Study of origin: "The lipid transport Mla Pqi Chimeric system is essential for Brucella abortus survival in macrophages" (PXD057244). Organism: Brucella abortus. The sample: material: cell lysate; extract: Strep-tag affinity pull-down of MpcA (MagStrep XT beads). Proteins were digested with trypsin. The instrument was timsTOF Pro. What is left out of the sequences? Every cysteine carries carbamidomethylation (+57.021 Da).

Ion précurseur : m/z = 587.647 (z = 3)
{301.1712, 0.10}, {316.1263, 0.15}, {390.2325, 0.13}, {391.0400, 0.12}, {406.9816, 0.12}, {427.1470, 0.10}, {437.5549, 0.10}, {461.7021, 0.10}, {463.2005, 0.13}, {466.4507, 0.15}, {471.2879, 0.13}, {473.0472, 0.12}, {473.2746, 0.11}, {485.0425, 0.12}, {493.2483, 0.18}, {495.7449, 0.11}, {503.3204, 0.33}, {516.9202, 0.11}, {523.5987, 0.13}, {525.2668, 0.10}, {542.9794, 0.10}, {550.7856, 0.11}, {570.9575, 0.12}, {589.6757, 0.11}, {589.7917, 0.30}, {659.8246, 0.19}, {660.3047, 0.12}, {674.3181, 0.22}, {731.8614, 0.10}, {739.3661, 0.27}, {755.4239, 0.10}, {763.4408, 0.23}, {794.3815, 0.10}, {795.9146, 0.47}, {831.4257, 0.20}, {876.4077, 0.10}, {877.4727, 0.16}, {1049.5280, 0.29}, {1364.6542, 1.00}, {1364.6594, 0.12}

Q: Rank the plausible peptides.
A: VAIIWEGDNPYIDKK, probability 99%

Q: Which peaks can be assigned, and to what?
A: y3 = 390.23 | y12+++ = 493.25 | y4 = 503.32 | y9++ = 525.27 | y10++ = 589.79 | y11-NH3++ = 674.32 | y12++ = 739.37 | y6 = 763.44 | y13++ = 795.91 | y14++ = 831.43 | y7 = 877.47 | y9 = 1049.53 | y11 = 1364.65